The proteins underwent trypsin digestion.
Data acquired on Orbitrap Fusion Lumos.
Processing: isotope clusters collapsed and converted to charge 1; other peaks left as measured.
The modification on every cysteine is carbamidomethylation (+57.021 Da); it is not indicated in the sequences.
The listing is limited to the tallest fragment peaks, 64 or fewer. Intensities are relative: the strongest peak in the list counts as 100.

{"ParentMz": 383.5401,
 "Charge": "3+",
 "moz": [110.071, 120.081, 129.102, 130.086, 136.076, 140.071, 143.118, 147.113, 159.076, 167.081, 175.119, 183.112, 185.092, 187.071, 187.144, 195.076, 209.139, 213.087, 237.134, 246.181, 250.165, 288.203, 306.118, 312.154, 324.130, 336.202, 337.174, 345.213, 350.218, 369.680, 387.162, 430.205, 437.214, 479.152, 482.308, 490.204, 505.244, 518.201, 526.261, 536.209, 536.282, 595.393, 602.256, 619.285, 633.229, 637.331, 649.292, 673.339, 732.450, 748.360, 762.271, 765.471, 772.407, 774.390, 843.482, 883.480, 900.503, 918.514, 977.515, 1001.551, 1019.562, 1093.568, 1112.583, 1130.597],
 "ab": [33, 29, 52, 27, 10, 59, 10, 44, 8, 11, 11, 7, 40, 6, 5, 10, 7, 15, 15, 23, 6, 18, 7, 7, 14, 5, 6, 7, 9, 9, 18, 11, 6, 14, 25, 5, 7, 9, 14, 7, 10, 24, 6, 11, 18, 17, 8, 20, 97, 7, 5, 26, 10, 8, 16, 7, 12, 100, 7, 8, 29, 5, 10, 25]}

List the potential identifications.
ETGEHLVHVK (firm, 99%)

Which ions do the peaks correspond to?
110.071 imm(H), 129.102 y1-H2O, 130.086 y1-NH3, 147.113 y1, 159.076 internal TG, 187.071 internal GE, 209.139 internal VH-CO, 213.087 b2-H2O, 237.134 internal VH, 246.181 y2, 306.118 internal GEH-H2O, 324.130 internal GEH, 336.202 internal VHV, 350.218 internal HLV, 437.214 internal GEHL, 482.308 y4, 536.209 b5-H2O, 595.393 y5, 649.292 b6-H2O, 732.450 y6, 748.360 b7-H2O, 843.482 y7-H2O, 900.503 y8-H2O, 918.514 y8, 1001.551 y9-H2O, 1019.562 y9

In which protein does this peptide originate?
Filamin-A (FLNA, P21333), residues 2015 to 2024.

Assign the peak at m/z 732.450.
The annotation at m/z 732.450 is y6, which stands for the last 6 residues (HLVHVK), charge 1+.